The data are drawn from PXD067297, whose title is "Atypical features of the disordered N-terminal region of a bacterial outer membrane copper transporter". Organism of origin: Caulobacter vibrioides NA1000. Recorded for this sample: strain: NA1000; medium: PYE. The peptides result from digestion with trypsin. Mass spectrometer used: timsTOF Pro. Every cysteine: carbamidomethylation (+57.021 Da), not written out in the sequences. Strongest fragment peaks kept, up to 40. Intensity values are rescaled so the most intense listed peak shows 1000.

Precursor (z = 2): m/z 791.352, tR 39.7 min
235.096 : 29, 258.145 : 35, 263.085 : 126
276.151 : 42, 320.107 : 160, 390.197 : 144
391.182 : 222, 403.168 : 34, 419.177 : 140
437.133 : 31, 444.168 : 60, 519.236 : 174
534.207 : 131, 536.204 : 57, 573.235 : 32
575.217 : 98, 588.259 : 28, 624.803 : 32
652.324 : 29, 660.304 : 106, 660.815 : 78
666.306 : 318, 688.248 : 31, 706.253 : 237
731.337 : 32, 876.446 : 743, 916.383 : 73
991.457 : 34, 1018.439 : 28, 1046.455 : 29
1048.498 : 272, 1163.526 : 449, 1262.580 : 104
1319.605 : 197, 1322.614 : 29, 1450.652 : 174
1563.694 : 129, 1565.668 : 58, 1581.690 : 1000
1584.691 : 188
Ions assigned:
276.15: y2
390.20: y3
519.24: y4
666.31: y5
876.45: y7
991.46: y8
1048.50: y9
1163.53: y10
1262.58: y11
1319.61: y12
660.30: y12(2+)
1450.65: y13
263.09: b2
320.11: b3
419.18: b4
534.21: b5
706.25: b7
916.38: b9
258.15: y2-H2O
688.25: b7-H2O
235.10: a2
391.18: a4
1581.69: p
Best match: MMGVDGDPLFENEK
Reliability: very high
Alternative assignments: none close
PTMs: none
Elemental formula: C67H104N16O24S2
Explained intensity: 84%
Bonds covered: 11 of 13
Protein: Iron-sulfur cluster carrier protein (CCNA_02180, A0A0H3CBE0)
Residues: 163-176
Organism: Caulobacter vibrioides
Precursor neutral mass: 1580.689 Da